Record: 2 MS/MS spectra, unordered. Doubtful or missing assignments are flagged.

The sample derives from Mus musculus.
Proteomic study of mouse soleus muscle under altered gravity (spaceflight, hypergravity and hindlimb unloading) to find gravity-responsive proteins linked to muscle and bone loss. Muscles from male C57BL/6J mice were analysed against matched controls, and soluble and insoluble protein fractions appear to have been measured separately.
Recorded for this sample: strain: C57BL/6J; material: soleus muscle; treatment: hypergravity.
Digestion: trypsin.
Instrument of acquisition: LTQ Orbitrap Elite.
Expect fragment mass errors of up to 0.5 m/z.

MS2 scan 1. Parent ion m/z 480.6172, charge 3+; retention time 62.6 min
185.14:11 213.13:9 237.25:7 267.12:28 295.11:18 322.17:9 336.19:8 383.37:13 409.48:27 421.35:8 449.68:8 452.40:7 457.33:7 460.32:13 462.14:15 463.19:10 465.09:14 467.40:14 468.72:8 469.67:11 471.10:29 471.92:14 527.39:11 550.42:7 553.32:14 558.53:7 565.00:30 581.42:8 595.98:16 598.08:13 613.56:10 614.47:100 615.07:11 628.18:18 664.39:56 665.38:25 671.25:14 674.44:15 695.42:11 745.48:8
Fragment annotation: y3 +HVK = 383.37 | y5 +VV = 581.42 | y6 +N = 695.42 | y8 2+ +FA = 457.33 | y11 2+ +LDL = 628.18 | b4 = 527.39 | b5 +F = 674.44 | b6 +A = 745.48 | b10 2+ = 598.08 | b7-H2O 2+ = 421.35
Best candidate: K[Carbamidomethyl]LDLFANVVHVK
P(correct): 0.55
Also possible: [Carbamidomethyl]-KLDLFANVVHVK [0.20]; KLD[Carbamidomethyl]LFANVVHVK [0.10]
Same sequence; the site is what is uncertain.
Taxon: Mus musculus
Observed mass: 1438.830 Da

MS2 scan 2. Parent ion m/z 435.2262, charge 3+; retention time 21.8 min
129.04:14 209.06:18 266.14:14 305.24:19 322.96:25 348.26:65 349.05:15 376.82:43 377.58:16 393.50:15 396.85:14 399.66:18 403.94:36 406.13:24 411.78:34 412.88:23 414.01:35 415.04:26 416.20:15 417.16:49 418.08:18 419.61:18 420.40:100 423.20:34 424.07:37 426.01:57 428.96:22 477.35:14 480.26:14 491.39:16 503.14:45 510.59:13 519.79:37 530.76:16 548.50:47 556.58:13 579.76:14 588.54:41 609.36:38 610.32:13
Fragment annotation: y4 = 420.40 | y5 +K = 548.50 | y6 2+ +F = 348.26 | y9 2+ +VDE = 519.79 | y10 3+ +H[Carbamidomethyl] = 411.78 | b2 +AH[Carbamidomethyl] = 266.14 | b4 +VD = 480.26 | b5 +E = 609.36 | b5 2+ = 305.24 | b10 2+ = 579.76 | b8-H2O 2+ = 477.35 | b5 isotope = 610.32
Best candidate: AH[Carbamidomethyl]VDEFKSVSK
P(correct): 0.40
Also possible: [Carbamidomethyl]-AHVDEFKSVSK [0.40]; another sequence or form [0.20]
Same sequence; the site is what is uncertain.
Taxon: Mus musculus
Observed mass: 1302.657 Da